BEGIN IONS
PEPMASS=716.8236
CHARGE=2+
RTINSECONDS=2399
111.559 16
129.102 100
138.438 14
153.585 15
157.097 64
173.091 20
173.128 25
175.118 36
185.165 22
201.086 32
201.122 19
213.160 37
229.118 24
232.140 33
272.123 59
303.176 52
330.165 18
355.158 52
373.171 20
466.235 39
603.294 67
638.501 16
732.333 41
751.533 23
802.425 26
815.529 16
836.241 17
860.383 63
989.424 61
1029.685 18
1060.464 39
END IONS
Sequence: [Carbamyl]-IDTAEQEHYAGR
Estimated confidence: strong
Lower-ranked matches: none close
Mods: carbamylation on the N-terminus
Molecular formula: C59H89N19O23
Monoisotopic mass: 1431.6379 Da
Share of listed intensity explained: 72%
Backbone bonds with an ion: 11 of 11
Peaks accounted for: 129.102 = a1 | 157.097 = b1 | 173.091 = int. TA | 175.118 = y1 | 201.086 = int. AE | 232.140 = y2 | 272.123 = b2 | 303.176 = y3 | 355.158 = b3-H2O | 373.171 = b3 | 466.235 = y4 | 603.294 = y5 | 732.333 = y6 | 860.383 = y7 | 989.424 = y8 | 1060.464 = y9

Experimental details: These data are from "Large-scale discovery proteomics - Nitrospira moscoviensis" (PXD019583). Organism of origin: Nitrospira moscoviensis. Sample conditions: run type: fraction series; strain: M-1; genome: NZ_CP011801.1; material: cells; medium: NOB mineral salts medium with nitrite; setting: membrane bioreactor, steady state; extract: soluble protein fraction, high pH reversed-phase fractionated; fraction: high pH fraction 1. The sample was digested using trypsin. Acquired on Q Exactive.